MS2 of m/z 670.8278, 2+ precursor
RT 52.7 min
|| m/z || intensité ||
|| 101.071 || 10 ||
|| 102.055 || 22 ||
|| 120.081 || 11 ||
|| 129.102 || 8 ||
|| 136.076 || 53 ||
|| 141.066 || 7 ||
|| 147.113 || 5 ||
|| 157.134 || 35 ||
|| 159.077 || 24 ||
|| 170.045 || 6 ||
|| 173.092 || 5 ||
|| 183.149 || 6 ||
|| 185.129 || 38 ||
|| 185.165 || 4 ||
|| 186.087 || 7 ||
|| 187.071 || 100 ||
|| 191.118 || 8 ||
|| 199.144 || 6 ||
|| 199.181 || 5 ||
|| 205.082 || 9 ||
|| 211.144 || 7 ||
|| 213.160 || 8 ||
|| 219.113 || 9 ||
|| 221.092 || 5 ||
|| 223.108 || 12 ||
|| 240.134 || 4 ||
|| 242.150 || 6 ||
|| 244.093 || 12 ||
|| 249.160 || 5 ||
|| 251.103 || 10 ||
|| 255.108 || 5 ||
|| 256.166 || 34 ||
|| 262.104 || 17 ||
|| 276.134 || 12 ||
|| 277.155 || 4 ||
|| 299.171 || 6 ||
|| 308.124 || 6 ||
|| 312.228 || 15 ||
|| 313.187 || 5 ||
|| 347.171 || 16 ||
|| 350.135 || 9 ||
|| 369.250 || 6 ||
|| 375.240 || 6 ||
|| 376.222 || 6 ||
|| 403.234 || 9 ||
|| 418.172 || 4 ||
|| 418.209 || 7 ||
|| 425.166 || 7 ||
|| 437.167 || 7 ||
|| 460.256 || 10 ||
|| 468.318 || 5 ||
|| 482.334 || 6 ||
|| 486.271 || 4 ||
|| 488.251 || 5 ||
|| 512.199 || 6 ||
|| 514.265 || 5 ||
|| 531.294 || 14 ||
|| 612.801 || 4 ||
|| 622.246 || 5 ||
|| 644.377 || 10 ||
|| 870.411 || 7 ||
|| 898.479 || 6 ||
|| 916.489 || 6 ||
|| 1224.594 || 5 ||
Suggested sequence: AIAFQLGQSYGEG - high
Formula: C60H89N15O20
Calculated monoisotopic mass: 1339.6408 Da
From protein: Uncharacterized SufE-like protein slr1419 (slr1419, P74523)
Organism: Synechocystis sp.
Peak identities: y2-18 = 187.071, Imm-Y = 136.076, b2 = 185.129, a2 = 157.134, b3 = 256.166, Imm-E = 102.055, y3 = 262.104, int. AFQ = 347.171, b5 = 531.294, int. SY-28 = 223.108, int. FQ = 276.134, y3-18 = 244.093, Imm-F = 120.081, Imm-Q = 101.071, int. IAFQ = 460.256, int. SY = 251.103, b6 = 644.377, y2 = 205.082, b4 = 403.234, int. YGE = 350.135, int. AF = 219.113, int. AF-28 = 191.118, int. GQ = 186.087, int. SYGE = 437.167, y4 = 425.166, a4 = 375.240, int. SYG = 308.124, b9-18 = 898.479, int. QLG = 299.171, int. QL = 242.150, b9 = 916.489, y5 = 512.199, int. YG = 221.092, y6-18 = 622.246, b5-17 = 514.265

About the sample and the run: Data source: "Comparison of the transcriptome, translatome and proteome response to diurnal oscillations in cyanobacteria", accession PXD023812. The material is from Synechocystis sp. PCC 6803 substr. GT-I. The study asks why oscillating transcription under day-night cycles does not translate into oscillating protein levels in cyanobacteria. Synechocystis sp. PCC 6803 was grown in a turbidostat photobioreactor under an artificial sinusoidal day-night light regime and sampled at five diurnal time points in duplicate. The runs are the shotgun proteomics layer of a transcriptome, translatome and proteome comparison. Sample conditions: strain: PCC 6803 substrain GT-I; material: cells; medium: BG-11; setting: turbidostat photobioreactor, artificial day-night light regime, 7% CO2. Enzymatic digestion was performed using trypsin. For these measurements the instrument was Q Exactive HF and fragmentation was done by HCD.